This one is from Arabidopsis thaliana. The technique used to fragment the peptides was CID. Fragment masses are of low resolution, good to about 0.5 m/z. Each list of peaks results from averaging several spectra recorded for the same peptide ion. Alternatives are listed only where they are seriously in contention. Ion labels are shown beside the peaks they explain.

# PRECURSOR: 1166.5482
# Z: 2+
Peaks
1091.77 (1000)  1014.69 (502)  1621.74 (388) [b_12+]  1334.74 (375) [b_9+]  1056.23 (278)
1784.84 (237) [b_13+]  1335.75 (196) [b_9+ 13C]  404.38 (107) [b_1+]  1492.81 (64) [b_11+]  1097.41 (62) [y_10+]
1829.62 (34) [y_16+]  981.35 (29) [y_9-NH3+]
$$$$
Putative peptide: (+304.21)-VVDSPC(+57.02)C(+57.02)LVTGEYGWTAN - 90%
PTMs: an iTRAQ 8-plex tag on the N-terminus, carbamidomethylation on C6 and carbamidomethylation on C7 | Chemical formula: C94[13C]7H154N25[15N]O33S2 | Theoretical neutral mass: 2331.0818 Da | Matched intensity: 46% | Residues whose order the peaks leave open: D3-L8, T10-G11, G14-N18